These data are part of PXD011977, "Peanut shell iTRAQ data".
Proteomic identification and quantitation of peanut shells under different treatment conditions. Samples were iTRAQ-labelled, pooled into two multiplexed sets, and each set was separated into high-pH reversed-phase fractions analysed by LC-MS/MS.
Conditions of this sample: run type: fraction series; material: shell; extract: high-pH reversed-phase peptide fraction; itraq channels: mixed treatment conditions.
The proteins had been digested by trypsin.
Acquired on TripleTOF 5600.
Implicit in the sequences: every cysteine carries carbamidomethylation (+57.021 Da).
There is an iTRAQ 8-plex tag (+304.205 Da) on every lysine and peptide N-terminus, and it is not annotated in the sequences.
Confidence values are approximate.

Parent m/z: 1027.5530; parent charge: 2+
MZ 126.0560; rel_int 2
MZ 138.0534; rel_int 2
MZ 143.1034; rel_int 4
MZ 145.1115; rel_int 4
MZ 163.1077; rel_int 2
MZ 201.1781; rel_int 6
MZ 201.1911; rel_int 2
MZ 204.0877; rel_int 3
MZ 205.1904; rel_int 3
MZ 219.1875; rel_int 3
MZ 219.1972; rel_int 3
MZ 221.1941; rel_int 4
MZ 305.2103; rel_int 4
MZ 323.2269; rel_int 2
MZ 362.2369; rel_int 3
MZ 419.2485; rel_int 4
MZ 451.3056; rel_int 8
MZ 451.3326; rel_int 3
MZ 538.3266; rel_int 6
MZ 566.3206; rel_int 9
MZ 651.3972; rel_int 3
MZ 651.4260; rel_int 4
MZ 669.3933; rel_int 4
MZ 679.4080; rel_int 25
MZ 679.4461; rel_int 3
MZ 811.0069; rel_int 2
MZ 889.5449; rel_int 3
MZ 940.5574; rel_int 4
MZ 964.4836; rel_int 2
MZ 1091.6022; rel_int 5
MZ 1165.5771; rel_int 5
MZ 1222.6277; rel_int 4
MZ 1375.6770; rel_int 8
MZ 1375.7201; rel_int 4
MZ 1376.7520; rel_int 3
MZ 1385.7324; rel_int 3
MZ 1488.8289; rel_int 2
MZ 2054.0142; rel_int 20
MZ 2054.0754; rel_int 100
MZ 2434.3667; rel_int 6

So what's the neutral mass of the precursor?
Neutral mass = 2 × (m/z − 1.00728) = 2053.091 Da.

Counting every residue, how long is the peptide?
Peptide length = 13 residues.

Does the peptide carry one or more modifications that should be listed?
No, there is none to report.

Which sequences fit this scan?
  GGFLPISDMYMSK (confidence 99%)

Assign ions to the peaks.
ion	m/z
whole tag	305.21
b1	362.24
b2	419.25
a3	538.33
b3	566.32
y3	669.39
b4	679.41
b6	889.54
b8	1091.60
b9	1222.63
y9	1375.68
b10	1385.73

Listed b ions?
b1, b2, b3, b4, b6, b8, b9 and b10.

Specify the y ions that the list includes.
y3 and y9.

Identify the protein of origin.
Xylulose kinase (Ahy_A07g033302, A0A445C8W8), residues 503 to 515; number of other genes with the same peptide: 1.